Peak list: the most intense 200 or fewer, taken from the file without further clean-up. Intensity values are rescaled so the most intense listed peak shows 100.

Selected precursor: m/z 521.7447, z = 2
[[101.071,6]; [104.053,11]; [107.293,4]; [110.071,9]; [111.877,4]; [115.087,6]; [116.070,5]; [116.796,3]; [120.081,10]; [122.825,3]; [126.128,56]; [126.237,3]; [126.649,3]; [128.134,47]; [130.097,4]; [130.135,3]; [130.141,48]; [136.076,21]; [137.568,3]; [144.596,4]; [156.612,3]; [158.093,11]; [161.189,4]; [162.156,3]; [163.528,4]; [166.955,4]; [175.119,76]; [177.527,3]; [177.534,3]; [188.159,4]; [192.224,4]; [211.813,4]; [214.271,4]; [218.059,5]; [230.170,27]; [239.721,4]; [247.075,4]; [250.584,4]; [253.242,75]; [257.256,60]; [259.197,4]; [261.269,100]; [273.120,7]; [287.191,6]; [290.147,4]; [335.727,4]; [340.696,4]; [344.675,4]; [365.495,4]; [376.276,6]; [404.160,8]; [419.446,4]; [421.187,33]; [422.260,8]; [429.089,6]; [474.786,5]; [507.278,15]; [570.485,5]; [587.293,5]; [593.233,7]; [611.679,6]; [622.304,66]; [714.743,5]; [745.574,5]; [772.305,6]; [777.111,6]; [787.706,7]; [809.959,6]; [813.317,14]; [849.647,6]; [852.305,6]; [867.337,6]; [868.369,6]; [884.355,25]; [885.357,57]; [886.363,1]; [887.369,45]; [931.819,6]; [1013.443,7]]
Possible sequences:
1) [+229.1629]-GYGDMDR - probable, 95%
Modifications: a TMT 6/10/11-plex tag on the N-terminus | Explained intensity: 43% | Organism: Mytilus galloprovincialis | Measured neutral mass: 1041.475 Da | Order not fixed by the main ion series: none
Peak labels: 104.05 M immonium, 126.13 reporter, 128.13 reporter, 130.14 reporter, 130.14 reporter, 136.08 Y immonium, 158.09 y1-NH3, 175.12 y1, 230.17 cleaved tag, 259.20 a1, 273.12 y2-NH3, 287.19 b1, 290.15 y2, 404.16 y3-NH3, 421.19 y3, 422.26 a2, 507.28 b3, 593.23 y5, 622.30 b4, 868.37 b6

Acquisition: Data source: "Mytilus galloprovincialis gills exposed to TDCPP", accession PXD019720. Derived from Mytilus galloprovincialis. Sample conditions: run type: fraction series; material: gills; mixed conditions: control, solvent control (acetone) and TDCPP 10 µg/L at 7 and 28 days; extract: high pH reversed-phase peptide fraction; fraction: fraction 1. Protease used: trypsin. Which instrument? LTQ Orbitrap Elite.